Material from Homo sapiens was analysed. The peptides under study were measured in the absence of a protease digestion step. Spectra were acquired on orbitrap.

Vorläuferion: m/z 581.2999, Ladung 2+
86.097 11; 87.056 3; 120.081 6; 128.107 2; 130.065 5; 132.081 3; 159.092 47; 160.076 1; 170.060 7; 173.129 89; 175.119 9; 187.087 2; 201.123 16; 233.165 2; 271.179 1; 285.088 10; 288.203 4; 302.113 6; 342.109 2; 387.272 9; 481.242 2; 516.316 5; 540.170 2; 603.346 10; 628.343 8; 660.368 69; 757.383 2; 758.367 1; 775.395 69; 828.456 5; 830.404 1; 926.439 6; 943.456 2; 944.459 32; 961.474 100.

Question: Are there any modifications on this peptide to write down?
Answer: No, nothing to report.

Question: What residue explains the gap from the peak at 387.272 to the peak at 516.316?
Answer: Observed 129.044, residue mass 129.043, matched to glutamate (E).

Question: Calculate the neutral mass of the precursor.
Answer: The neutral mass is 1160.585 Da, from (m/z − 1.00728) × 2.

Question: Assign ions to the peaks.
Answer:
y1 +R	175.119
y2 +L	288.203
y3 +V	387.272
y4 +E	516.316
y5 +S	603.346
y6 +G	660.368
y7 +D	775.395
y8 +W	961.474
y8(2+)	481.242
b2 +SI	201.123
y2-NH3	271.179
y7-H2O	757.383
y7-NH3	758.367
y8-H2O	943.456
a2	173.129
WD internal	302.113
immonium L/I	86.097
immonium W	159.092

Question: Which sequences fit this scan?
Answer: SIWDGSEVLR
Assignment confidence: 99%

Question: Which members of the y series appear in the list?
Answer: y1, y2, y3, y4, y5, y6, y7 and y8.

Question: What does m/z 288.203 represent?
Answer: m/z 288.203 is assigned as y2, that is, the last 2 residues (LR), charge 1+.

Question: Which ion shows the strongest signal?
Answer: m/z 961.474 represents y8, namely the last 8 residues (WDGSEVLR), charge 1+.

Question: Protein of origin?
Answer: Protein PAT1 homolog 1 (PATL1, Q86TB9), residues 124 to 133.